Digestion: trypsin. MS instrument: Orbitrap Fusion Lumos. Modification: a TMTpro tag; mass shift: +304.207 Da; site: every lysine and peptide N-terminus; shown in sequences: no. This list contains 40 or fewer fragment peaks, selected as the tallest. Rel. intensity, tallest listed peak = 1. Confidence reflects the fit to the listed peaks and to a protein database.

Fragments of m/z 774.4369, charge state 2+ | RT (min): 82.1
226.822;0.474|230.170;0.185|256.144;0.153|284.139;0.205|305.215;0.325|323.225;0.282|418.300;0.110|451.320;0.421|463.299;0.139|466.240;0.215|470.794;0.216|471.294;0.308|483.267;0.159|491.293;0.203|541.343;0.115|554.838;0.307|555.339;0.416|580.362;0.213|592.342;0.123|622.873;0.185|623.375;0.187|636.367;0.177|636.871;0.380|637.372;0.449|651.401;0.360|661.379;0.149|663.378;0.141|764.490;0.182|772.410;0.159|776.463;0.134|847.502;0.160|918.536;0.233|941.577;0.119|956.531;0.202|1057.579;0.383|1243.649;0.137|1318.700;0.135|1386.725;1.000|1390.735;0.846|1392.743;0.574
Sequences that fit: {"WTALAAFPGGPR": "99%"}
Mods: only the fixed ones | Chemical formula: C67[13C]7H111N17[15N]2O17 | Calculated monoisotopic mass: 1546.8581 Da | Precursor mass error: +0.7 ppm | Share of listed intensity explained: 24% | Measured neutral mass: 1546.859 Da | Residues the ladder does not order: P8-R12
Fragment assignments:
483.267	y5+
772.410	y8+
956.531	y10+
1057.579	y11+
491.293	b1+
592.342	b2+
663.378	b3+
776.463	b4+
847.502	b5+
918.536	b6+
466.240	y5-NH3+
463.299	a1+
305.215	tag ion